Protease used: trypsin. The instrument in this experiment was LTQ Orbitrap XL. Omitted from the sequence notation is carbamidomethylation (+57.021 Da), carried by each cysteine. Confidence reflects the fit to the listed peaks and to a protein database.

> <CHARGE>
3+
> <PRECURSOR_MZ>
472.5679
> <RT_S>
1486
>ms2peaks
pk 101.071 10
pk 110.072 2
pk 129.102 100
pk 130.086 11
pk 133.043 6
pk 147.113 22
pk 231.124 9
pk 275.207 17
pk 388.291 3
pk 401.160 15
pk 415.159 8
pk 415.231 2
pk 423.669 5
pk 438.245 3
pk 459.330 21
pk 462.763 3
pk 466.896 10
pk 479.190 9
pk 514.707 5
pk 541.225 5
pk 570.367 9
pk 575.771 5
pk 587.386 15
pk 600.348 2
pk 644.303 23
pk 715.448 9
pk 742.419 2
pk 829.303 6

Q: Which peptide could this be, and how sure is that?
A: KHCDCGAQAIKK (very strong)

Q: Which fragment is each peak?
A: imm. Q = 101.07 | imm. H = 110.07 | y1-H2O = 129.10 | y1-NH3 = 130.09 | imm. C(cam) = 133.04 | y1 = 147.11 | y2 = 275.21 | y3 = 388.29 | b7^2 = 415.16 | y8^2 = 438.25 | y4 = 459.33 | precursor-NH3^3 = 466.90 | b8^2 = 479.19 | b9^2 = 514.71 | b4 = 541.23 | y5-NH3 = 570.37 | y10^2 = 575.77 | y5 = 587.39 | y11^2 = 644.30 | y7 = 715.45 | b7 = 829.30

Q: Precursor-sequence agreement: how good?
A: Against the calculated m/z of 472.5676, the error is +0.7 ppm.

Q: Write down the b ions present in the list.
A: b4, b7, b8 and b9.

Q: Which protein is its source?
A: Secreted protein (PP_5525, A0A140FW79), residues 54 to 65.